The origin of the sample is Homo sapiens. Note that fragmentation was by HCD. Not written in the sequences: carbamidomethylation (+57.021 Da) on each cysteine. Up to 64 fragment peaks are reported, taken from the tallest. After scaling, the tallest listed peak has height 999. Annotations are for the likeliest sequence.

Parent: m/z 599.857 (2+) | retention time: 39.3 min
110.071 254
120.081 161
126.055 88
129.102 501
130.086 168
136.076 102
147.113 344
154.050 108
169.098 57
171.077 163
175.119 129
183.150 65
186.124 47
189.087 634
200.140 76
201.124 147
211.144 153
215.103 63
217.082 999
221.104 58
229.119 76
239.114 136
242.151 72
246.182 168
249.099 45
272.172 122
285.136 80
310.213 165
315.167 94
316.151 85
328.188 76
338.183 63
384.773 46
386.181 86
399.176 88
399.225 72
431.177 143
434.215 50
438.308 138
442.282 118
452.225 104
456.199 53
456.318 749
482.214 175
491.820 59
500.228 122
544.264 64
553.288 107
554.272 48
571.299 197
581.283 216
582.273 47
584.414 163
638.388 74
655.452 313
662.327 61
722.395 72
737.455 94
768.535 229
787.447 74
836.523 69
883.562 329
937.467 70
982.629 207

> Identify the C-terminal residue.
K, lysine.

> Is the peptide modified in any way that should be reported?
No modification to report.

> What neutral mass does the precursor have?
Using (m/z − 1.00728) × 2, the mass is 1197.699 Da.

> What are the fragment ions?
147.113 -> y1, 246.182 -> y2, 456.318 -> y4, 584.414 -> y5, 655.452 -> y6, 768.535 -> y7, 384.773 -> y7^2+, 883.562 -> y8, 442.282 -> y8^2+, 982.629 -> y9, 491.820 -> y9^2+, 217.082 -> b2, 316.151 -> b3, 431.177 -> b4, 544.264 -> b5, 129.102 -> y1-H2O, 130.086 -> y1-NH3, 438.308 -> y4-H2O, 189.087 -> a2, 183.150 -> int. PL-CO, 200.140 -> int. AK, 201.124 -> int. EV-CO, 211.144 -> int. PL, 215.103 -> int. VD, 229.119 -> int. EV, 310.213 -> int. PLV, 328.188 -> int. VDL, 399.225 -> int. VDLA

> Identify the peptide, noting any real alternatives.
SEVDLAKPLVK (confident)

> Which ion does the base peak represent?
At m/z 217.082 the ion is b2, which denotes the first 2 residues (SE), charge 1+.

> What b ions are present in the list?
b2, b3, b4 and b5.

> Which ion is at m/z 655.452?
You are looking at y6 at m/z 655.452, which corresponds to the last 6 residues (AKPLVK), charge 1+.

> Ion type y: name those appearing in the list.
y1, y2, y4, y5, y6, y7, y8 and y9.